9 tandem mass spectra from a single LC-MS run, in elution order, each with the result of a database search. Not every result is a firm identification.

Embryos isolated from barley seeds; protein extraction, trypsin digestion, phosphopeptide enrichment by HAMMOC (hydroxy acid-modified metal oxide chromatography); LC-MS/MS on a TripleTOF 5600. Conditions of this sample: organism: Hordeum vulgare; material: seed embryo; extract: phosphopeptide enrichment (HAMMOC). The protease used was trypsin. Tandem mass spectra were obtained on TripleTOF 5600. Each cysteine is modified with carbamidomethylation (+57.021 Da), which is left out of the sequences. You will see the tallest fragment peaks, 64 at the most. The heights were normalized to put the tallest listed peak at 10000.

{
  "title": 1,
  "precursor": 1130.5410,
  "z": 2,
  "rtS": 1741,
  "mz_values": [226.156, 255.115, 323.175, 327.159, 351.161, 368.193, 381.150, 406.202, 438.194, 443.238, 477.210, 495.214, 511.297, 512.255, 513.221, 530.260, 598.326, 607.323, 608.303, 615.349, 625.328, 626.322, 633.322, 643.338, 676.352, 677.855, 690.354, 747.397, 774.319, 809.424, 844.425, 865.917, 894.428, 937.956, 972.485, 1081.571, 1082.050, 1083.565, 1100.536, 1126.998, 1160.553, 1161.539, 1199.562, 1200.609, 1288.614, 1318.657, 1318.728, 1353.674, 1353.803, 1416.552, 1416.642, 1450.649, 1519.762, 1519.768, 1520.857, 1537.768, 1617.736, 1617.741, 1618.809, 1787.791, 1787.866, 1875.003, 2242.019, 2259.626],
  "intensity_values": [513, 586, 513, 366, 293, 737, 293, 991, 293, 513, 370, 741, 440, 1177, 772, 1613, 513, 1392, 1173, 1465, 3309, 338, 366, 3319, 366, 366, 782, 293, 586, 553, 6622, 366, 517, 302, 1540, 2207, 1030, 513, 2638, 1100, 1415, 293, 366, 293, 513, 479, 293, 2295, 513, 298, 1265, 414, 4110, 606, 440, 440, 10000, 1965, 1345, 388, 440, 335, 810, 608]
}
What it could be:
- NASLSGIPS(+79.97)PGVQQPGGNISGSR (0.99)
Explained peaks: [(368.193, "b4-H2O"), (406.202, "y4"), (512.255, "b6-H2O"), (513.221, "b6-NH3"), (530.260, "b6"), (607.323, "internal-PGVQQP"), (615.349, "a7"), (625.328, "b7-H2O"), (626.322, "b7-NH3"), (633.322, "y6"), (643.338, "b7"), (690.354, "y7"), (809.424, "b9-H3PO4"), (844.425, "y9"), (865.917, "y17++"), (894.428, "y18++"), (937.956, "y19++"), (972.485, "y10"), (1081.571, "precursor-H3PO4++"), (1100.536, "y11"), (1160.553, "b12"), (1288.614, "b13"), (1318.657, "b14-H3PO4"), (1353.674, "y14"), (1416.642, "b14"), (1519.762, "y16-H3PO4"), (1617.736, "y16"), (1787.866, "y18")]

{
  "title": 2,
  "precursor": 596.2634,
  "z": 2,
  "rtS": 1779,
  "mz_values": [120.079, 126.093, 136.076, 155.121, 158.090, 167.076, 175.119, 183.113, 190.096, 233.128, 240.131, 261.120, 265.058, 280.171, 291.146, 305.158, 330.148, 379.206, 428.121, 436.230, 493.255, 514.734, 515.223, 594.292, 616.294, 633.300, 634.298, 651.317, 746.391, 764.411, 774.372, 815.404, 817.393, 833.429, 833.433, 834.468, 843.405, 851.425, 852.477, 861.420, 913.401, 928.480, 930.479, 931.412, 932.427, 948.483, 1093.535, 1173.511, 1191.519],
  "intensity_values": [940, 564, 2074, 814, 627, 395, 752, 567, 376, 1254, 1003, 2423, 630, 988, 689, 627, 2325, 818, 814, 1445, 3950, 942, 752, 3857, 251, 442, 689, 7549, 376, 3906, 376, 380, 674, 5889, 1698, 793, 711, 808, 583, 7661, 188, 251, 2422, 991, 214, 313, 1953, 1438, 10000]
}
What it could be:
- YPS(+79.97)LGTGGGFR (0.99)
Explained peaks: [(120.079, "Imm-F"), (136.076, "Imm-Y"), (158.090, "y1-NH3"), (175.119, "y1"), (233.128, "a2"), (261.120, "b2"), (265.058, "internal-PS(+79.97)"), (305.158, "y2-NH3"), (330.148, "b3-H3PO4"), (379.206, "y3"), (428.121, "b3"), (436.230, "y4"), (493.255, "y5"), (514.734, "y10++"), (594.292, "y6"), (633.300, "y7-H2O"), (634.298, "y7-NH3"), (651.317, "y7"), (746.391, "y8-H2O"), (764.411, "y8"), (833.429, "y9-H3PO4"), (913.401, "y9-H2O"), (930.479, "y10-H3PO4"), (931.412, "y9"), (1191.519, "precursor")]

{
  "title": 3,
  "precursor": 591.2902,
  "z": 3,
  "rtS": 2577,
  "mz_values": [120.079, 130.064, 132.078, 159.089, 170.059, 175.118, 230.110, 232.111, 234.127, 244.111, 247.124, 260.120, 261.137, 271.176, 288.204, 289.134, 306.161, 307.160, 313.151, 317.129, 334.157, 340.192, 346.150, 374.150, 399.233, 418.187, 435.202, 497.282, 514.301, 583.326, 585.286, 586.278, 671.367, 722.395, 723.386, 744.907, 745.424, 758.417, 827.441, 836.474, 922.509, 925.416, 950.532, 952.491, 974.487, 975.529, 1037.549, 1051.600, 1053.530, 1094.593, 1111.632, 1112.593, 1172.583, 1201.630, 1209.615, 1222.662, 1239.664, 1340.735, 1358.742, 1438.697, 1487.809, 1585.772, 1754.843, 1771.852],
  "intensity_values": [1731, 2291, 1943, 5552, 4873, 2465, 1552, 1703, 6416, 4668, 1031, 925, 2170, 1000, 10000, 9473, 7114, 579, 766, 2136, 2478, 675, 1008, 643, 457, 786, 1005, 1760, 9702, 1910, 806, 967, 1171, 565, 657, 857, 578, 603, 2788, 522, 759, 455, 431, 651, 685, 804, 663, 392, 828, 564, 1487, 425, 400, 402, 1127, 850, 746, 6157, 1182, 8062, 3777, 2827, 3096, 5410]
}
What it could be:
- WFTQTASLRS(+79.97)PEIR (0.90)
Explained peaks: [(120.079, "Imm-F"), (159.089, "Imm-W"), (175.118, "y1"), (271.176, "y2-NH3"), (288.204, "y2"), (306.161, "a2"), (334.157, "b2"), (399.233, "y3-H2O"), (435.202, "b3"), (497.282, "y4-NH3"), (514.301, "y4"), (583.326, "y5-H3PO4"), (585.286, "precursor-H2O+++"), (1111.632, "y10-H3PO4"), (1209.615, "y10"), (1239.664, "y11-H3PO4"), (1340.735, "y12-H3PO4"), (1438.697, "y12"), (1487.809, "y13-H3PO4"), (1585.772, "y13"), (1771.852, "precursor")]

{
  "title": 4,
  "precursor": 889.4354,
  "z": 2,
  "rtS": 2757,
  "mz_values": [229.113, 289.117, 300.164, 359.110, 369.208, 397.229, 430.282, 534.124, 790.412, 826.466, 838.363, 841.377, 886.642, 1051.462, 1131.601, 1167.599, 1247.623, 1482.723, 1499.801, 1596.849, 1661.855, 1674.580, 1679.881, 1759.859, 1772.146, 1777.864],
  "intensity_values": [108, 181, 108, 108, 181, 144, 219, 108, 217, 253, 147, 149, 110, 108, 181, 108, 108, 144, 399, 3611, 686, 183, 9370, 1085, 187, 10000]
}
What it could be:
- T(+79.97)PPRDYAAPLGELAAR (0.90)
Explained peaks: [(300.164, "y3-NH3"), (430.282, "y4"), (790.412, "y15-NH3++"), (826.466, "y8"), (1131.601, "y11"), (1499.801, "y14"), (1596.849, "y15"), (1777.864, "precursor")]

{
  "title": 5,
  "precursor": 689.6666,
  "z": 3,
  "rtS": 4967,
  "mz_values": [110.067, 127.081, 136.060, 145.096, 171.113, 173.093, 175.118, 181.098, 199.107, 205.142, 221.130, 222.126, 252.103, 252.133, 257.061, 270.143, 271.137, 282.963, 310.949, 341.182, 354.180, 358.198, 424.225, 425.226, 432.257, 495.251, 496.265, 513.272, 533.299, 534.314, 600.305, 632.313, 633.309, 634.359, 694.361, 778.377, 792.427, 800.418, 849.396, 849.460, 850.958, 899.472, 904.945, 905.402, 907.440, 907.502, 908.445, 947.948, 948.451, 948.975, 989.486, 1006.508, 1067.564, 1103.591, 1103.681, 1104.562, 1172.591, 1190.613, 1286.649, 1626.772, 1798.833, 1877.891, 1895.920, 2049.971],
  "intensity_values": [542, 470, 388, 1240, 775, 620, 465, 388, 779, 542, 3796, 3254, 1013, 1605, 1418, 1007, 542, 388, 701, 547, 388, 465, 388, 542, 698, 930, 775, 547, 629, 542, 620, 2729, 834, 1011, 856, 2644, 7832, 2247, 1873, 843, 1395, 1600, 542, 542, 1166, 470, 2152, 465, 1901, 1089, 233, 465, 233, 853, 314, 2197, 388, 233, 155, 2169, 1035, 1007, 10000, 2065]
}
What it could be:
- ATPTAAGARS(+79.97)PVDGTTTGTVR (0.80)
- ATPT(+79.97)AAGARSPVDGTTTGTVR (0.20)
These differ only in where the modification sits.
Explained peaks for the leading candidate: [(145.096, "a2"), (173.093, "b2"), (175.118, "y1"), (252.133, "b3-H2O"), (270.143, "b3"), (341.182, "internal-PTAA"), (424.225, "b5-H2O"), (432.257, "y4"), (495.251, "b6-H2O"), (513.272, "b6"), (533.299, "y5"), (634.359, "y6"), (792.427, "y8"), (907.440, "y9"), (947.948, "y19++"), (989.486, "y10-NH3"), (1006.508, "y10"), (1103.591, "y11"), (1172.591, "y12-H3PO4"), (1877.891, "y19-NH3")]

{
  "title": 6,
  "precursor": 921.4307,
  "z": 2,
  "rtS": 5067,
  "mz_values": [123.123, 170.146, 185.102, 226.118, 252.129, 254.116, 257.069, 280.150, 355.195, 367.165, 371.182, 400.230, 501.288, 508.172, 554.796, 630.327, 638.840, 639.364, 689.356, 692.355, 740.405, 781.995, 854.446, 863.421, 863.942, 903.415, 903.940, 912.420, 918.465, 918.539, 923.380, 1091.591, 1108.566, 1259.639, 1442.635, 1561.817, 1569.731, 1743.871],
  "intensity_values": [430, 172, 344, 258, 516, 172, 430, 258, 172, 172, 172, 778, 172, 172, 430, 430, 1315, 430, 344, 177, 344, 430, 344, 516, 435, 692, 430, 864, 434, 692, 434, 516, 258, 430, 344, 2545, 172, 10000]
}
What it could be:
- (+42.01)-AS(+79.97)PSTPAPSPSPSRPQR (0.85)
Explained peaks: [(367.165, "b4-H3PO4"), (400.230, "y3"), (554.796, "y10++"), (630.327, "y12-NH3++"), (638.840, "y12++"), (689.356, "y13++"), (740.405, "y6"), (912.420, "precursor-H2O++"), (1108.566, "y10"), (1259.639, "y12-NH3"), (1442.635, "b14"), (1561.817, "y15")]

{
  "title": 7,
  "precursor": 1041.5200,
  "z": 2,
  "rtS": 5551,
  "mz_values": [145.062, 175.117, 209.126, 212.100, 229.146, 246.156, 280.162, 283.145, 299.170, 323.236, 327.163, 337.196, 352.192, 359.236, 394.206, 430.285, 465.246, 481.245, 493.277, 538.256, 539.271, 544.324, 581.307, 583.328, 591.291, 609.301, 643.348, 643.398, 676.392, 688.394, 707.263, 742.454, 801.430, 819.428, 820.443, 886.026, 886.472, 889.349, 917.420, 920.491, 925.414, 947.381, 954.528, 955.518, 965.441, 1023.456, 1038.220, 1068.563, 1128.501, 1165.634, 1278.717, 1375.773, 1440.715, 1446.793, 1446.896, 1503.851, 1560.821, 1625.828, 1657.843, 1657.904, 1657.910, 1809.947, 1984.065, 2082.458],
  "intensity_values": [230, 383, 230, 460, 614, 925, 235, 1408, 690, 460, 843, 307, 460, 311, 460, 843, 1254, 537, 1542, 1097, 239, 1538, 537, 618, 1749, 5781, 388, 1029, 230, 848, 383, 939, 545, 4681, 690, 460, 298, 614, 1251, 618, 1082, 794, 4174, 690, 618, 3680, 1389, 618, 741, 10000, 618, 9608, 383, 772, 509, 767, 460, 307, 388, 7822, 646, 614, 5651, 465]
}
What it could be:
- S(+79.97)GSLPGGAPLPNPDVVNALAR (0.80)
- SGS(+79.97)LPGGAPLPNPDVVNALAR (0.15)
These differ only in where the modification sits.
Explained peaks for the leading candidate: [(145.062, "internal-GS"), (175.117, "y1"), (246.156, "y2"), (299.170, "internal-NAL"), (327.163, "b4-H3PO4"), (359.236, "y3"), (430.285, "y4"), (481.245, "b6-H3PO4"), (493.277, "internal-PGGAPL"), (538.256, "b7-H3PO4"), (544.324, "y5"), (583.328, "y11++"), (609.301, "b8-H3PO4"), (643.398, "y6"), (688.394, "y13++"), (707.263, "b8"), (742.454, "y7"), (819.428, "b10-H3PO4"), (820.443, "y17-H2O++"), (917.420, "b10"), (920.491, "y19-H2O++"), (954.528, "y9"), (1068.563, "y10"), (1128.501, "b12"), (1165.634, "y11"), (1278.717, "y12"), (1375.773, "y13"), (1446.793, "y14"), (1503.851, "y15"), (1560.821, "y16"), (1625.828, "b18-H3PO4"), (1657.904, "y17"), (1809.947, "b20-H3PO4")]

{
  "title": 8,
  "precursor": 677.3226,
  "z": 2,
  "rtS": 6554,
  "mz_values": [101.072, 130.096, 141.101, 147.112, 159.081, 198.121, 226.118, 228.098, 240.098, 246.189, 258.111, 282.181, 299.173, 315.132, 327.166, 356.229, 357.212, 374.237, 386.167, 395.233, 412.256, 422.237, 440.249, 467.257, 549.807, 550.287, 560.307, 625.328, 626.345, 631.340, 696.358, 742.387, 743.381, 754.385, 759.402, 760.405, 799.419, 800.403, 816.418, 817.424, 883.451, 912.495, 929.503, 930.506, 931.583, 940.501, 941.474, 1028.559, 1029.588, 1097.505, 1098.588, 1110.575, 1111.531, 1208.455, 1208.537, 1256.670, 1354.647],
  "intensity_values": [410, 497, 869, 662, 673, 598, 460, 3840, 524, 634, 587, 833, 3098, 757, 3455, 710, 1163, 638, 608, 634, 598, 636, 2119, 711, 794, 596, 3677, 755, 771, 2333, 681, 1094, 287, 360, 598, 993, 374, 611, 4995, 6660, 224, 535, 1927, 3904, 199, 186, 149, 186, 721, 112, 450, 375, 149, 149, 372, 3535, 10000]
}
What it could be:
- TGS(+79.97)VLGQAGEQVK (0.85)
- T(+79.97)GSVLGQAGEQVK (0.15)
These differ only in where the modification sits.
Explained peaks for the leading candidate: [(101.072, "Imm-Q"), (147.112, "y1"), (228.098, "b3-H3PO4"), (315.132, "internal-GEQ"), (327.166, "b4-H3PO4"), (356.229, "y3-H2O"), (357.212, "y3-NH3"), (374.237, "y3"), (386.167, "internal-QAGE"), (440.249, "b5-H3PO4"), (560.307, "y5"), (625.328, "b7-H3PO4"), (631.340, "y6"), (696.358, "b8-H3PO4"), (742.387, "y7-NH3"), (759.402, "y7"), (816.418, "y8"), (912.495, "y9-NH3"), (929.503, "y9"), (1028.559, "y10")]

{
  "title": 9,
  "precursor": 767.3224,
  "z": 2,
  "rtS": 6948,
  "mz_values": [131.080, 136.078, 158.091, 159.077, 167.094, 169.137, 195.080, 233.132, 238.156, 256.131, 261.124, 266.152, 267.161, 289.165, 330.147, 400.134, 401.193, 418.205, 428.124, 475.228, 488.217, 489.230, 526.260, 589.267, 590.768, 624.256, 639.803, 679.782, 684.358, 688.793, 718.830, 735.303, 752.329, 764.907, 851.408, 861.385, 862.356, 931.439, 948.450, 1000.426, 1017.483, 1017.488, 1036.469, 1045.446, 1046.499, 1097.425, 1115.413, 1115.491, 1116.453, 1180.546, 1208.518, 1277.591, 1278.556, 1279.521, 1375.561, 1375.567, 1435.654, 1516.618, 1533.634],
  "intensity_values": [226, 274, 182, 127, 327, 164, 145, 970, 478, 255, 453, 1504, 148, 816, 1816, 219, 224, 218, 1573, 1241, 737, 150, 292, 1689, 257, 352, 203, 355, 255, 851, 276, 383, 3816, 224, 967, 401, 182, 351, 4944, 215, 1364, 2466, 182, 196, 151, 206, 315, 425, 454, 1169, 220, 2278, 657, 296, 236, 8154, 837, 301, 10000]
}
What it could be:
- SAPYS(+79.97)PVYNGEGGR (0.99)
Explained peaks: [(131.080, "a2"), (136.078, "Imm-Y"), (158.091, "y1-NH3"), (159.077, "b2"), (256.131, "b3"), (261.124, "internal-PY"), (289.165, "y3"), (418.205, "y4"), (428.124, "internal-PYS(+79.97)"), (475.228, "y5"), (488.217, "b5-H3PO4"), (589.267, "y6"), (590.768, "y11-H3PO4++"), (679.782, "y12-NH3++"), (735.303, "y7-NH3"), (752.329, "y7"), (851.408, "y8"), (931.439, "y9-NH3"), (948.450, "y9"), (1017.483, "y10-H3PO4"), (1097.425, "y10-H2O"), (1116.453, "b10"), (1180.546, "y11-H3PO4"), (1277.591, "y12-H3PO4"), (1375.567, "y12"), (1533.634, "precursor")]